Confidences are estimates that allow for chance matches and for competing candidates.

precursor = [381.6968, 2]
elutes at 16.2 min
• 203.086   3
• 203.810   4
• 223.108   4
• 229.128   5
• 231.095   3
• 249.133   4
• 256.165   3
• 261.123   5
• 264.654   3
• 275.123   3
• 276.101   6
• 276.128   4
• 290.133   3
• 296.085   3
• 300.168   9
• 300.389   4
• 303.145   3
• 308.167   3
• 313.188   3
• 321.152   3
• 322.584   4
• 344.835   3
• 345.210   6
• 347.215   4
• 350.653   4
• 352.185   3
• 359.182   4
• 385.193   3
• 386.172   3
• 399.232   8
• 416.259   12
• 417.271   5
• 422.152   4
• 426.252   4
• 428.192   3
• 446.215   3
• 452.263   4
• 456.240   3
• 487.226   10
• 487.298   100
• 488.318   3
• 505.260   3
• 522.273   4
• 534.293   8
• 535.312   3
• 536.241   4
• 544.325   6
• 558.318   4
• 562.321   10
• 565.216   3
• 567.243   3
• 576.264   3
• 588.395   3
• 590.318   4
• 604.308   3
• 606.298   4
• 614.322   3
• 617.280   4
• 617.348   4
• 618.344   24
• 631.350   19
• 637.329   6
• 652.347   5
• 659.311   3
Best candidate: (cam)-SMAVAAR
Reliability: medium
Ion assignments: 203.086 (internal MA) | 229.128 (y2-NH3) | 276.101 (b2) | 300.168 (y3-NH3) | 313.188 (internal AVAA) | 399.232 (y4-NH3) | 416.259 (y4) | 428.192 (b4-H2O) | 446.215 (b4) | 487.298 (y5) | 618.344 (y6)

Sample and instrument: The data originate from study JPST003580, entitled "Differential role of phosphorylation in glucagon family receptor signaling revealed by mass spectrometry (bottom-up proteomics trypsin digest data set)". The biological source of the sample is Homo sapiens. Conditions of this sample: strain: FreeStyle 293-F; material: cells; treatment: vehicle (DMSO); time: 10 min. The digesting enzyme was trypsin.